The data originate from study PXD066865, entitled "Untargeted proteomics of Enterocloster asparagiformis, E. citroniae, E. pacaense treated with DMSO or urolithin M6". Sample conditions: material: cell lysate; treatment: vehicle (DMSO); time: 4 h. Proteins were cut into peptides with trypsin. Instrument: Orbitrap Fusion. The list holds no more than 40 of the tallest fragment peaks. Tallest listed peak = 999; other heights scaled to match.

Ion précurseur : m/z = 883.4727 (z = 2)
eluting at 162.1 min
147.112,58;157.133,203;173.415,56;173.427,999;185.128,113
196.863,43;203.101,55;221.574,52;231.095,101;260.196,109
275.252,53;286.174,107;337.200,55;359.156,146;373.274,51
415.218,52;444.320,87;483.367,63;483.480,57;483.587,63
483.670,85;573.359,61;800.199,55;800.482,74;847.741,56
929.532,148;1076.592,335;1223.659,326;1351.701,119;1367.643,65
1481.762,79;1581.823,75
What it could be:
* AITEQFFENIEAILK (high, 99%)
Molecular formula: C82H128N18O25; Calculated mass: 1764.9298 Da; Cleavages seen: 12 of 14; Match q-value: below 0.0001; Source protein: FprA family A-type flavoprotein (WMQ36_29710, A0ABV1DFK8); Precursor neutral mass: 1764.931 Da
What each peak is:
147.112,58 (y(1));157.133,203 (a(2));173.415,56 (none);173.427,999 (none);185.128,113 (b(2))
196.863,43 (none);203.101,55 (internal-TE-CO);221.574,52 (none);231.095,101 (internal-TE);260.196,109 (y(2))
275.252,53 (none);286.174,107 (b(3));337.200,55 (none);359.156,146 (internal-TEQ);373.274,51 (y(3))
415.218,52 (b(4));444.320,87 (y(4));483.367,63 (none);483.480,57 (none);483.587,63 (none)
483.670,85 (none);573.359,61 (y(5));800.199,55 (none);800.482,74 (y(7));847.741,56 (none)
929.532,148 (y(8));1076.592,335 (y(9));1223.659,326 (y(10));1351.701,119 (y(11));1367.643,65 (none)
1481.762,79 (none);1581.823,75 (y(13))